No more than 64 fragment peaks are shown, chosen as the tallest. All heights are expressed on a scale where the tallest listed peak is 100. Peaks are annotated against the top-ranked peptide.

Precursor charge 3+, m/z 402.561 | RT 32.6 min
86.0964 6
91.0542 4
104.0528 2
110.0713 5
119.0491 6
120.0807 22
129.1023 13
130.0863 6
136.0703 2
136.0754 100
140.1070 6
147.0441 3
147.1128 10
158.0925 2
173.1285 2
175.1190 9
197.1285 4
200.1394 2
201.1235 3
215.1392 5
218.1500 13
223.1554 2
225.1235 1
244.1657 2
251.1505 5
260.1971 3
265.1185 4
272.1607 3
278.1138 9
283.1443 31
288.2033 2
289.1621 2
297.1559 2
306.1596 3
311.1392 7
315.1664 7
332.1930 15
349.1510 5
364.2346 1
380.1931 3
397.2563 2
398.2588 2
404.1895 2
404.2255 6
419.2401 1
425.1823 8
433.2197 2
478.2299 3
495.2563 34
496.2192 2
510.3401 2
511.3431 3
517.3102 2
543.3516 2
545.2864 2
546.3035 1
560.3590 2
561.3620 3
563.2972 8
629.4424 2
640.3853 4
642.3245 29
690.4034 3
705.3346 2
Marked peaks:
86.0964: L/I immonium
104.0528: M immonium
158.0925: y1-NH3
175.1190: y1
404.2255: y4
517.3102: y5
Best candidate: KMQSTLISAAR 0.90
Mods: none
Chemical formula: C50H92N16O16S
Share of listed intensity explained: 6%
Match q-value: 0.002
Taxon: Homo sapiens
Neutral mass: 1204.661 Da
Residues whose order the peaks leave open: K1-L6, S8-A10

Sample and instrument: Organisms in this study: Escherichia coli and Homo sapiens. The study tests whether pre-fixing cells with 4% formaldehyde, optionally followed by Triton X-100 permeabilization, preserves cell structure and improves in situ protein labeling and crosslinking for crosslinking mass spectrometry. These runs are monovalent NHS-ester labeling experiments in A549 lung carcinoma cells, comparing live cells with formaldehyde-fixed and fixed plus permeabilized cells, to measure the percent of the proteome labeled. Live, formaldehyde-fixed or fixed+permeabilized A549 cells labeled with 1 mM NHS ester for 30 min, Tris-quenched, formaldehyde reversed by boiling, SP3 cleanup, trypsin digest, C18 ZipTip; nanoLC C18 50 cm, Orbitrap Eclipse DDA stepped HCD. Sample details: strain: A549; material: cells; treatment: no fixation; dose: 1 mM labeling reagent; time: 30 min labeling; medium: Ham's F-12K with 10% FBS. For digestion, trypsin was used. For these measurements the instrument was Orbitrap Eclipse and fragmentation was done by HCD.